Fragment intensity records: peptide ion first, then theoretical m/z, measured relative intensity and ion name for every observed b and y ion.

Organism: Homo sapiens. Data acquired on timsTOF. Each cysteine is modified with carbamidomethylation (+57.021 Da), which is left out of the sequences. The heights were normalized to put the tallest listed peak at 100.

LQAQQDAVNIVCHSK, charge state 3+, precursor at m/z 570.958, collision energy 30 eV
234.145 / 12 y2, 242.150 / 21 b2, 313.187 / 17 b3,
315.655 / 23 y5^2, 371.204 / 52 y3, 372.197 / 13 y6^2,
429.219 / 25 y7^2, 441.246 / 17 b4, 478.753 / 35 y8^2,
514.271 / 24 y9^2, 531.234 / 58 y4, 569.304 / 9 b5,
571.785 / 21 y10^2, 630.303 / 57 y5, 635.814 / 62 y11^2,
684.331 / 36 b6, 699.843 / 13 y12^2, 735.362 / 100 y13^2,
739.364 / 17 b13^2, 743.387 / 66 y6, 755.368 / 39 b7,
782.880 / 21 b14^2, 799.391 / 31 y14^2, 854.437 / 11 b8,
857.430 / 61 y7, 956.498 / 30 y8, 968.480 / 18 b9,
1027.535 / 18 y9, 1081.564 / 9 b10, 1142.562 / 18 y10,
1270.621 / 13 y11, 1469.717 / 7 y13

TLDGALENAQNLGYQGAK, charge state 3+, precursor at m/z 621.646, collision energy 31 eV
215.139 / 20 b2, 403.230 / 20 y4, 582.294 / 70 y11^2,
646.815 / 40 y12^2, 824.900 / 100 y16^2, 850.442 / 46 y8,
885.431 / 26 b9, 1163.580 / 35 y11, 1292.623 / 24 y12,
1460.702 / 41 b14

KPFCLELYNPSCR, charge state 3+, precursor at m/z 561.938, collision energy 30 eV
323.673 / 46 b5^2, 422.182 / 69 y3, 519.234 / 65 y4,
533.254 / 28 b4, 633.277 / 31 y5, 646.338 / 58 b5,
656.295 / 32 y10^2, 775.381 / 100 b6, 796.341 / 35 y6,
888.465 / 41 b7, 909.425 / 29 y7, 1051.528 / 54 b8

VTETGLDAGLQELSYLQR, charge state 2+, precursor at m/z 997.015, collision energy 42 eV
303.178 / 24 y2, 416.262 / 69 y3, 431.214 / 42 b4,
488.235 / 38 b5, 579.325 / 100 y4, 601.319 / 18 b6,
666.357 / 69 y5, 716.346 / 62 b7, 779.441 / 23 y6,
787.383 / 32 b8, 844.405 / 44 b9, 908.484 / 47 y7,
957.489 / 26 b10, 1036.542 / 20 y8, 1149.626 / 52 y9,
1206.648 / 30 y10, 1214.590 / 36 b12, 1277.685 / 72 y11,
1327.674 / 28 b13, 1392.712 / 55 y12, 1562.817 / 45 y14

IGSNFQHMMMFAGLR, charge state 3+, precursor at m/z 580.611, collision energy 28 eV
345.224 / 46 y3, 416.262 / 78 y4, 523.731 / 56 b9^2,
547.259 / 85 y9^2, 563.330 / 30 y5, 684.822 / 43 y11^2,
694.370 / 100 y6, 741.844 / 40 y12^2, 784.374 / 47 b7,
785.360 / 53 y13^2, 813.871 / 62 y14^2, 825.411 / 34 y7,
956.451 / 50 y8, 1046.455 / 22 b9, 1093.510 / 19 y9,
1221.569 / 18 y10

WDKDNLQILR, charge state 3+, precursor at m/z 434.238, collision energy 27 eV
288.203 / 13 y2, 330.143 / 15 b5^2, 401.287 / 35 y3,
500.301 / 48 y8^2, 529.346 / 100 y4, 545.235 / 19 b4,
557.814 / 29 y9^2, 642.430 / 13 y5, 659.278 / 18 b5,
756.473 / 24 y6, 772.362 / 26 b6, 871.500 / 25 y7,
1013.505 / 7 b8

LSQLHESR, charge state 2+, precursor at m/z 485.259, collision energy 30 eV
262.151 / 69 y2, 391.194 / 51 y3, 528.253 / 41 y4,
579.325 / 87 b5, 641.337 / 100 y5, 769.395 / 77 y6,
856.427 / 22 y7

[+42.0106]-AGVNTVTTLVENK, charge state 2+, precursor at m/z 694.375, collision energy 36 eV
261.156 / 100 y2, 390.198 / 62 y3, 485.235 / 61 b5,
489.267 / 51 y4, 584.304 / 96 b6, 602.351 / 63 y5,
685.352 / 69 b7, 703.398 / 72 y6, 804.446 / 88 y7,
903.515 / 48 y8, 1004.562 / 58 y9, 1118.605 / 51 y10

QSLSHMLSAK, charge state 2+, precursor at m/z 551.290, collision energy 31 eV
218.150 / 44 y2, 305.182 / 30 y3, 329.182 / 55 b3,
416.214 / 50 b4, 418.266 / 23 y4, 549.307 / 38 y5,
553.273 / 36 b5, 684.313 / 38 b6, 686.365 / 74 y6,
773.397 / 100 y7, 797.397 / 22 b7, 884.429 / 33 b8,
886.482 / 41 y8, 955.467 / 47 b9, 973.514 / 22 y9

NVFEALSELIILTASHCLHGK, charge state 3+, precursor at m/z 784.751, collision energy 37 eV
341.193 / 16 y3, 361.187 / 42 b3, 561.267 / 42 b5,
614.308 / 31 y5, 618.830 / 65 y11^2, 838.399 / 40 y7,
839.951 / 68 y15^2, 909.436 / 28 y8, 932.011 / 79 y17^2,
996.533 / 100 y18^2, 1003.509 / 22 b9, 1010.484 / 34 y9,
1070.067 / 54 y19^2

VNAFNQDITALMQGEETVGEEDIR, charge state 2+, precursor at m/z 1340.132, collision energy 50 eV
175.119 / 19 y1, 285.156 / 82 b3, 532.273 / 95 y4,
661.315 / 30 y5, 674.326 / 84 b6, 718.337 / 46 y6,
817.405 / 40 y7, 918.453 / 38 y8, 1003.484 / 34 b9,
1047.495 / 34 y9, 1074.521 / 66 b10, 1176.538 / 60 y10,
1187.605 / 35 b11, 1233.559 / 62 y11, 1446.705 / 100 b13,
1492.658 / 26 y13, 1605.742 / 80 y14

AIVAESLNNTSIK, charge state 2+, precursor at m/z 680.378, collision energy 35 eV
284.197 / 57 b3, 347.229 / 25 y3, 355.234 / 48 b4,
448.277 / 39 y4, 484.277 / 17 b5, 562.320 / 15 y5,
571.309 / 36 b6, 676.362 / 100 y6, 789.446 / 59 y7,
876.479 / 65 y8, 1005.521 / 24 y9, 1013.526 / 21 b10,
1076.558 / 46 y10, 1100.558 / 28 b11, 1175.627 / 34 y11

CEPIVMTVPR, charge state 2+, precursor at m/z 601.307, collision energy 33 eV
272.172 / 25 y2, 290.081 / 58 b2, 371.240 / 27 y3,
387.133 / 30 b3, 472.288 / 49 y4, 500.217 / 30 b4,
599.286 / 53 b5, 603.328 / 67 y5, 702.397 / 100 y6,
815.481 / 33 y7, 912.534 / 94 y8

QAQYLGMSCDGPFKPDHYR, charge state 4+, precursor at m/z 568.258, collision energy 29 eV
328.162 / 51 b3, 344.164 / 60 y5^2, 475.241 / 78 y3,
491.225 / 17 b4, 530.272 / 28 y8^2, 558.783 / 100 y9^2,
590.268 / 29 y4, 604.309 / 16 b5, 616.296 / 54 y10^2,
661.330 / 39 b6, 687.321 / 68 y5, 696.312 / 59 y11^2,
739.828 / 100 y12^2, 792.353 / 30 b14^2, 792.371 / 16 b7,
805.348 / 45 y13^2, 815.416 / 33 y6, 833.859 / 51 y14^2,
879.403 / 18 b8, 890.401 / 47 y15^2, 962.484 / 33 y7,
971.932 / 48 y16^2, 1059.537 / 34 y8, 1116.558 / 29 y9,
1231.585 / 27 y10